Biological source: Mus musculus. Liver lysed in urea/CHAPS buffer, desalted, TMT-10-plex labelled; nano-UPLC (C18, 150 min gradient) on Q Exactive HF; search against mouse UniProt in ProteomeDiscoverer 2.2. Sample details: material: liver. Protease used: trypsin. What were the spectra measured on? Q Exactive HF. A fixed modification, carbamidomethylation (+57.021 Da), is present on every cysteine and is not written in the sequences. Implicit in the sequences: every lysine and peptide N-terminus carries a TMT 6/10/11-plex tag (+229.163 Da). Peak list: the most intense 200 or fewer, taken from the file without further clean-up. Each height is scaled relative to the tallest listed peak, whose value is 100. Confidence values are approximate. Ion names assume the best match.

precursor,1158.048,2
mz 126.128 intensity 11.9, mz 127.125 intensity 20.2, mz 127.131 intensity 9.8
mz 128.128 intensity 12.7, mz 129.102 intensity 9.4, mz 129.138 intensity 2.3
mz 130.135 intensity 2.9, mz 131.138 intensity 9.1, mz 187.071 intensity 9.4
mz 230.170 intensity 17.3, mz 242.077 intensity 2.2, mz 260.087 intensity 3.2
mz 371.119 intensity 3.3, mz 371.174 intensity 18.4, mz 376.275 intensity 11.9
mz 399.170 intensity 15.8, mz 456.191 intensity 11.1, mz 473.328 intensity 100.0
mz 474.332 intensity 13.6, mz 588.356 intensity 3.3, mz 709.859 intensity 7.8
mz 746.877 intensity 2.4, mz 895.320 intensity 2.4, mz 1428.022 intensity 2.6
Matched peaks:
- tag reporter, 126.13
- tag reporter, 127.13
- tag reporter, 127.13
- tag reporter, 128.13
- tag reporter, 129.14
- tag reporter, 130.14
- tag reporter, 131.14
- cleaved tag, 230.17
- y1, 376.28
- y2, 473.33
- y2 iso1, 474.33
- y3, 588.36
Top hit: NGWMYWTDWEEDPK (0.60)
Precursor neutral mass: 2314.081 Da